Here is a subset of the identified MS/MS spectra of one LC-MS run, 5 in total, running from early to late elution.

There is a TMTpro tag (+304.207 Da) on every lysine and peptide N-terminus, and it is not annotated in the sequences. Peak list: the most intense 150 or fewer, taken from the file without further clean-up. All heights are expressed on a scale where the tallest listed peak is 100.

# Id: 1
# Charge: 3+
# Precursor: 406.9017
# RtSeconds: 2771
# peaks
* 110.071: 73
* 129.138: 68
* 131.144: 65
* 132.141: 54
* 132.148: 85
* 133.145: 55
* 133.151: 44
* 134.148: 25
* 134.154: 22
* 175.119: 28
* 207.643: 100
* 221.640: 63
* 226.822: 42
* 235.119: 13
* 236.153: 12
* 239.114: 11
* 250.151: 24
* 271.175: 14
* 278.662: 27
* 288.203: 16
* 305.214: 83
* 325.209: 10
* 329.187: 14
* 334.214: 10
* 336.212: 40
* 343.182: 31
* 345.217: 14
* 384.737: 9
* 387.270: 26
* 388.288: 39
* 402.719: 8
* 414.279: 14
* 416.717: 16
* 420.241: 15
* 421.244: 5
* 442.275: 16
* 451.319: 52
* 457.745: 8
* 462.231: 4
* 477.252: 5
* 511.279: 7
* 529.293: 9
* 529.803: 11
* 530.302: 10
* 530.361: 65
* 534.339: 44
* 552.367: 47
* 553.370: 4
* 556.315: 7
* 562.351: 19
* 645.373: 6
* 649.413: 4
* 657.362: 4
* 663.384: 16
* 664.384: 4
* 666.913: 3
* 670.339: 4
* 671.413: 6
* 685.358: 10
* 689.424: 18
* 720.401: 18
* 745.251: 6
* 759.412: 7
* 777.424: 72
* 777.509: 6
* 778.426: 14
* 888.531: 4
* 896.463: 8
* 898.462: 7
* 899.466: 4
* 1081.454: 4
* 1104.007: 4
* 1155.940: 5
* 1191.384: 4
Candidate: HGGEFVLR
Reliability: secure, 99%
Matched peaks: 132.148 (reporter ion), 305.214 (whole tag), 110.071 (immonium H), 777.424 (y7), 129.138 (reporter ion), 131.144 (reporter ion), 221.640 (b1++), 133.145 (reporter ion), 132.141 (reporter ion), 534.339 (y4), 133.151 (reporter ion), 343.182 (b4++), 175.119 (y1), 278.662 (b3++), 387.270 (y3), 134.148 (reporter ion), 250.151 (b2++), 134.154 (reporter ion), 720.401 (y6), 288.203 (y2), 416.717 (b5++), 663.384 (y5), 442.275 (b1), 271.175 (y2-NH3), 778.426 (y7 isotope), 414.279 (a1), 685.358 (b4), 556.315 (b3), 759.412 (y7-H2O), 645.373 (y5-H2O), 664.384 (y5 isotope), 657.362 (a4)

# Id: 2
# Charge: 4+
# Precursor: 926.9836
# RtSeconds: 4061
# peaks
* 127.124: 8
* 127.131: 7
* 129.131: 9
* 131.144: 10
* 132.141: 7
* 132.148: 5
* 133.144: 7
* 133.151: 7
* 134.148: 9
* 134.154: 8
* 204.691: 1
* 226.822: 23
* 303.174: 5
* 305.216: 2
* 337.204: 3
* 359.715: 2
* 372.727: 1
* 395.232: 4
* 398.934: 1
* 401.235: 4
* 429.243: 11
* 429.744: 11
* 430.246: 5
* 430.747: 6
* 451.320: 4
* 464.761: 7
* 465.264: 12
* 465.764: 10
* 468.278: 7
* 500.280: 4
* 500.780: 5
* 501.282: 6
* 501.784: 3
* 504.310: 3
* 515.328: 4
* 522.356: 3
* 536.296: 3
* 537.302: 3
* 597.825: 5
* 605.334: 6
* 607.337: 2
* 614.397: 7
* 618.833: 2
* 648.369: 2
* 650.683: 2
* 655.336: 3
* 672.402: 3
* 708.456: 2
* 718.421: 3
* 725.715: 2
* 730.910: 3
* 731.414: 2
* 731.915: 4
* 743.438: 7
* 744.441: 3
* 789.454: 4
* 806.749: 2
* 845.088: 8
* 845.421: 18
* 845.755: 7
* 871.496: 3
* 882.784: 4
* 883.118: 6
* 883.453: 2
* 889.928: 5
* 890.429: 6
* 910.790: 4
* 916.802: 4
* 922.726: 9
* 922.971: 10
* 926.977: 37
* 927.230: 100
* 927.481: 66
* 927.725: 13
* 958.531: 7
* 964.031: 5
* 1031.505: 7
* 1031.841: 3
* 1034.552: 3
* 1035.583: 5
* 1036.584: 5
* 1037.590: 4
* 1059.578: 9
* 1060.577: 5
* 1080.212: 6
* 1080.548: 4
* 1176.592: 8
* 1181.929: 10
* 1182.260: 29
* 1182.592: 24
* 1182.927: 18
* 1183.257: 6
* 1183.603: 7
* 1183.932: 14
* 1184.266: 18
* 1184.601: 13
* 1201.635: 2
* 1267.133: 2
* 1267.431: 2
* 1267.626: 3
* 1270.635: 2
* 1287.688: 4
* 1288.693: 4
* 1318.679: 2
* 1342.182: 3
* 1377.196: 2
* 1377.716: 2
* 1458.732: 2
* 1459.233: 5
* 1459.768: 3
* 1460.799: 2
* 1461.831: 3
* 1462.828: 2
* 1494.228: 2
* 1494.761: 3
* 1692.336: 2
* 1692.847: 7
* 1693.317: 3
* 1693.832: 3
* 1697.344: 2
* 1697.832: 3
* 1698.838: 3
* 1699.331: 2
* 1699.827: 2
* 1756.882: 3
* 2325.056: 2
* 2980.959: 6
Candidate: YHLAYANVKEEPEAGDDITSQEVVLGAR with a sodium ion in place of a proton (+21.982 Da); the site is not settled
Reliability: probable, 90%
Matched peaks: 927.230 (parent++++ isotope), 927.481 (parent++++ 2nd isotope), 926.977 (parent++++), 845.421 (b17+++ isotope), 927.725 (parent++++ 3rd isotope), 922.971 (parent-NH3++++ isotope), 131.144 (reporter ion), 1059.578 (y10), 922.726 (parent-NH3++++), 129.131 (reporter ion), 134.148 (reporter ion), 134.154 (reporter ion), 845.088 (b17+++), 127.124 (reporter ion), 133.151 (reporter ion), 958.531 (y9), 845.755 (b17+++ 2nd isotope), 132.141 (reporter ion), 133.144 (reporter ion), 614.397 (y6), 127.131 (reporter ion), 743.438 (y7), 1692.847 (b25-H2O++), 468.278 (b1), 890.429 (y17++ isotope), 605.334 (b2), 883.118 (b18+++ isotope), 303.174 (y3), 889.928 (y17++), 964.031 (b11++), 132.148 (reporter ion), 1459.233 (y24++ isotope), 1060.577 (y10 isotope), 515.328 (y5), 882.784 (b18+++), 789.454 (b4), 395.232 (b4++), 1288.693 (y12 isotope), 1287.688 (y12), 871.496 (y8), 1267.626 (b17++ isotope), 718.421 (b3), 744.441 (y7 isotope), 1756.882 (b27-H2O++), 883.453 (b18+++ 2nd isotope), 806.749 (b16+++), 1377.196 (y23++), 305.216 (whole tag), 1267.133 (b17++), 1458.732 (y24++), 618.833 (b8++), 725.715 (b13+++), 1494.228 (y25++), 359.715 (b3++)

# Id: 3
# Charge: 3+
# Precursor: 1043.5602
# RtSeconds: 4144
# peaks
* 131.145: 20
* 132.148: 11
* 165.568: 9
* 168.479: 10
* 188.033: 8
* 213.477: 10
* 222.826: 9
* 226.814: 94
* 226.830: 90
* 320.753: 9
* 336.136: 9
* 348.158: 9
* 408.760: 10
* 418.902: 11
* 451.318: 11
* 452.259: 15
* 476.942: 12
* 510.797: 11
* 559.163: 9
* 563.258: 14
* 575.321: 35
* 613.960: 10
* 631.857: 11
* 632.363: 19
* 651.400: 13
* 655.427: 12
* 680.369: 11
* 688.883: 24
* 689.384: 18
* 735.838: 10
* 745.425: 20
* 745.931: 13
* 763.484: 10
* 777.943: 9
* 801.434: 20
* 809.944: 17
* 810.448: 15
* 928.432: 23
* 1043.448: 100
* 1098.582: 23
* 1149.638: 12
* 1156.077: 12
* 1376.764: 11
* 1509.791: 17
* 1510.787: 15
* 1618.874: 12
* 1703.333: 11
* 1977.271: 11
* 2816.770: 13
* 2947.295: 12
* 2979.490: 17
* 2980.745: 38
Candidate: LHGAHTVELNLEPSQVGNEFAEK as its M+1 isotope
Reliability: probable, 90%
Matched peaks: 575.321 (b8++), 688.883 (b10++), 1098.582 (y7), 801.434 (b12-NH3++), 745.425 (b11++), 131.145 (reporter ion), 632.363 (b9++ isotope), 689.384 (b10++ isotope), 809.944 (b12++), 1509.791 (y11), 1510.787 (y11 isotope), 810.448 (b12++ isotope), 452.259 (b6-H2O++), 745.931 (b11++ isotope), 651.400 (y3), 1618.874 (b12), 1149.638 (b8), 510.797 (b7++), 132.148 (reporter ion), 680.369 (b10-NH3++), 451.318 (y1), 1376.764 (b10), 631.857 (b9++), 348.158 (int(EFA))

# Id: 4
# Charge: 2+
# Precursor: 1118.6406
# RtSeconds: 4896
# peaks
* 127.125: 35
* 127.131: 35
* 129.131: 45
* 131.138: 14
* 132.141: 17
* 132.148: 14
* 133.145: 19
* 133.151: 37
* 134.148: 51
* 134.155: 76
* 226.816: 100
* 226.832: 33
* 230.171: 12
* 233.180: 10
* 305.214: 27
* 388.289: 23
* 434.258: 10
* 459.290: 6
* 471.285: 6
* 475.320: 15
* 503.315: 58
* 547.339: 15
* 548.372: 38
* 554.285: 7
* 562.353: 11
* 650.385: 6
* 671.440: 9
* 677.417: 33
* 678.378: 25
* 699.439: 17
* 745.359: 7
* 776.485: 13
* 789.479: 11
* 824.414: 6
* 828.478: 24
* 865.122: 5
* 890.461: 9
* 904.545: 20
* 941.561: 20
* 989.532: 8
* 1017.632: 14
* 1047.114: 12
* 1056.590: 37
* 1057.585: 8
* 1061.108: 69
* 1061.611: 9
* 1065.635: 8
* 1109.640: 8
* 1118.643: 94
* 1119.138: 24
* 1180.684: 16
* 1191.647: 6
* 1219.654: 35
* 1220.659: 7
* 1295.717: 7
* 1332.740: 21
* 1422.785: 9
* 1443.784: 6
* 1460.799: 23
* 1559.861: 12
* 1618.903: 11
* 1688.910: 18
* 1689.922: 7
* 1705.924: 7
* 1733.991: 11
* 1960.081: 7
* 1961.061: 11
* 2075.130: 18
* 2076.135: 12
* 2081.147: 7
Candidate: PTPVELDYIQVEKP
Reliability: secure, 99%
Matched peaks: 1118.643 (parent++), 134.155 (reporter ion), 1061.108 (b13++), 503.315 (b2), 134.148 (reporter ion), 129.131 (reporter ion), 548.372 (y2), 133.151 (reporter ion), 1056.590 (b7), 127.125 (reporter ion), 1219.654 (b8), 127.131 (reporter ion), 677.417 (y3), 305.214 (whole tag), 828.478 (b5), 1119.138 (parent++ isotope), 1460.799 (b10), 1332.740 (b9), 941.561 (b6), 904.545 (y5), 133.145 (reporter ion), 1688.910 (b12), 132.141 (reporter ion), 699.439 (b4), 1180.684 (y7), 475.320 (a2), 1017.632 (y6), 132.148 (reporter ion), 131.138 (reporter ion), 776.485 (y4), 1559.861 (b11), 562.353 (int(EK)), 1618.903 (y11-H2O), 789.479 (int(QVEK)), 671.440 (a4), 1061.611 (b13++ isotope), 1057.585 (b7 isotope), 1109.640 (parent-H2O++), 1295.717 (y8), 554.285 (int(PVELD)), 1689.922 (b12 isotope), 1220.659 (b8 isotope)

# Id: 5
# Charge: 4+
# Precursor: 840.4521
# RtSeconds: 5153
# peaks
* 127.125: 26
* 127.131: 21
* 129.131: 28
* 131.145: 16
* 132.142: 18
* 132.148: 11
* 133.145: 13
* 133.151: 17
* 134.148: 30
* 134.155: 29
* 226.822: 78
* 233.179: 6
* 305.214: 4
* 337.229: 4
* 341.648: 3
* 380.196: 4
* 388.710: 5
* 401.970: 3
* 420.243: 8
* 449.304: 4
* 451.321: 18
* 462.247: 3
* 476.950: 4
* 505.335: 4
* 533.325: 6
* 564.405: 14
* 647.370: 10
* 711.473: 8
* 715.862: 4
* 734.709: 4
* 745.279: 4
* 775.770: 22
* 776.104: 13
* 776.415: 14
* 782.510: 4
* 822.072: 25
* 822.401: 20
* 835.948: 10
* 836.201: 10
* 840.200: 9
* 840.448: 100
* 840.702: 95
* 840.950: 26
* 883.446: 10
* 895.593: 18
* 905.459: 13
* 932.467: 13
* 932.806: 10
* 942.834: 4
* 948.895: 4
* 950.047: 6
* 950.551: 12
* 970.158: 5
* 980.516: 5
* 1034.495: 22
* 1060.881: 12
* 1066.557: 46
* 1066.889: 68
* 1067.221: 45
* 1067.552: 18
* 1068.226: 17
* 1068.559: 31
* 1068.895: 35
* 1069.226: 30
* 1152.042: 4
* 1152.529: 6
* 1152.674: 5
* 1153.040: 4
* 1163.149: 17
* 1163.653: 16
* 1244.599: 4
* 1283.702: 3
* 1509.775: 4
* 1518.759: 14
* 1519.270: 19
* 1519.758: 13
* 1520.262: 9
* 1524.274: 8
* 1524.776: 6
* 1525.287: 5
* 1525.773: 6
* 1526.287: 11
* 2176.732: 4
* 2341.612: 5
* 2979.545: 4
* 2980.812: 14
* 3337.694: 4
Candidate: DLNEEEPSEIEASKFDLAFIK with a sodium ion in place of a proton (+21.982 Da); the site is not settled
Reliability: probable, 90%
Matched peaks: 840.448 (parent++++), 840.702 (parent++++ isotope), 134.148 (reporter ion), 134.155 (reporter ion), 129.131 (reporter ion), 840.950 (parent++++ 2nd isotope), 127.125 (reporter ion), 775.770 (y15+++), 1034.495 (b6), 127.131 (reporter ion), 895.593 (y5), 451.321 (y1), 132.142 (reporter ion), 1163.149 (y15++), 133.151 (reporter ion), 1163.653 (y15++ isotope), 131.145 (reporter ion), 564.405 (y2), 776.415 (b4), 776.104 (y15+++ isotope), 133.145 (reporter ion), 905.459 (b5), 950.551 (y11++ isotope), 132.148 (reporter ion), 647.370 (b3), 835.948 (parent-H2O++++), 836.201 (parent-NH3++++), 711.473 (y3), 420.243 (b1), 533.325 (b2), 950.047 (y11++), 980.516 (y20+++), 942.834 (y19+++), 782.510 (y4), 305.214 (whole tag), 505.335 (a2)

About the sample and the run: Peptides were generated by digestion with trypsin. These spectra were measured on Orbitrap Fusion Lumos.